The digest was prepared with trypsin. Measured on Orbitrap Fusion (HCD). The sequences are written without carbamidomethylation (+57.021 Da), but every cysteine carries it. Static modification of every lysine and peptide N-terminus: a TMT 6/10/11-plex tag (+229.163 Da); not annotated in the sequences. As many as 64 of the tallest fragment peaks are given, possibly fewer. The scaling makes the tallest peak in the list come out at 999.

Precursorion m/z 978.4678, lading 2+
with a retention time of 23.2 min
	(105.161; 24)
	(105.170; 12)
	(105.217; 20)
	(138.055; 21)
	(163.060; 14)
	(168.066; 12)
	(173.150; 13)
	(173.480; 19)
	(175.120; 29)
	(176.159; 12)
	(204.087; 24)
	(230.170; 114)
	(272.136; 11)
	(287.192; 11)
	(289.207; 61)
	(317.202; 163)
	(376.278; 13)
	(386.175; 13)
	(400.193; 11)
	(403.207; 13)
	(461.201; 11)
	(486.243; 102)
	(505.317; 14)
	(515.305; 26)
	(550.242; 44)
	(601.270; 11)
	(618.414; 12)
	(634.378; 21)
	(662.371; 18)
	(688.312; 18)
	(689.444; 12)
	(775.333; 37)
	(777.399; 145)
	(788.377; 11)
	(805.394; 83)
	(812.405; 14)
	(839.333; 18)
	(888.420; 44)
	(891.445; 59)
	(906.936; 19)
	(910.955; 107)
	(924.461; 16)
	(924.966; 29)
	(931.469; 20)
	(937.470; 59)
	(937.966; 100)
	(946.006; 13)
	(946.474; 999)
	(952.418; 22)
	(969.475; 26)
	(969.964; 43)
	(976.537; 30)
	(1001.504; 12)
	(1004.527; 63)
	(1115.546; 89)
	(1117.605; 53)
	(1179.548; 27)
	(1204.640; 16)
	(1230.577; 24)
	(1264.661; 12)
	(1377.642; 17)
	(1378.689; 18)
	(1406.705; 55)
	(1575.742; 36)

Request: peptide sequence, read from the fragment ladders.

At charge 2+, a precursor m/z of 978.4678 gives a neutral mass of 1954.921 Da.

In the y series, reading runs from the C-terminus and begins at water plus a proton (19.018):
y1 175.120: +156.102 = R
y3 403.207: +228.087 = a gap, perhaps M + P, or N + N
y4 550.242: +147.035 = M(+15.99)
y? 839.333: +289.091 = a gap, perhaps C(+57.02) + E
y? 952.418: +113.085 = L/I
y? 1179.548: +227.130 = a gap, perhaps A + R, or L/I + N, or Q + V
From the final y ion to the whole peptide (MH+): 776.38 = an unassigned stretch

b ions in order from the N-terminus, measured from a proton (1.007):
b1 317.202: +316.195 = S with the terminal +229.16
b3 515.305: +198.103 = a gap, perhaps P + T
b4 662.371: +147.066 = F
b5 777.399: +115.028 = D
b6 891.445: +114.046 = N
b7 1004.527: +113.082 = L/I
b8 1117.605: +113.078 = L/I
b9 1204.640: +87.035 = S
b11 1406.705: +202.065 = a gap, perhaps A + M, or D + S

That gives S{198.103}FDNLLS{202.065}M(ox){228.087}R; these steps do not settle the rest. Mass does not tell L from I, so L stands for either.

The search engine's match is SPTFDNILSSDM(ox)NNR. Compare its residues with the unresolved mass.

Gap 198.103 -> PT (198.100)
Gap 202.065 -> SD (202.059)
Gap 228.087 -> NN (228.086)
Its calculated mass is 1954.926 Da, and the precursor gives 1954.921.

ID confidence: almost certain, 99%
Peak labels: 175.120 y_1 | 230.170 tag ion | 272.136 y_2-17 | 289.207 a_1 | 317.202 b_1 | 403.207 y_3 | 461.201 int. PTFD | 486.243 y_4-64 | 515.305 b_3 | 550.242 y_4 | 601.270 y_5-64 | 634.378 a_4 | 662.371 b_4 | 775.333 y_7-64 | 777.399 b_5 | 839.333 y_7 | 888.420 y_8-64 | 891.445 b_6 | 946.474 parent-64(2+) | 952.418 y_8 | 969.475 parent-18(2+) | 969.964 parent-17(2+) | 976.537 a_7 | 1001.504 y_9-64 | 1004.527 b_7 | 1115.546 y_10-64 | 1117.605 b_8 | 1179.548 y_10 | 1204.640 b_9 | 1230.577 y_11-64 | 1377.642 y_12-64 | 1406.705 b_11 | 1575.742 y_14-64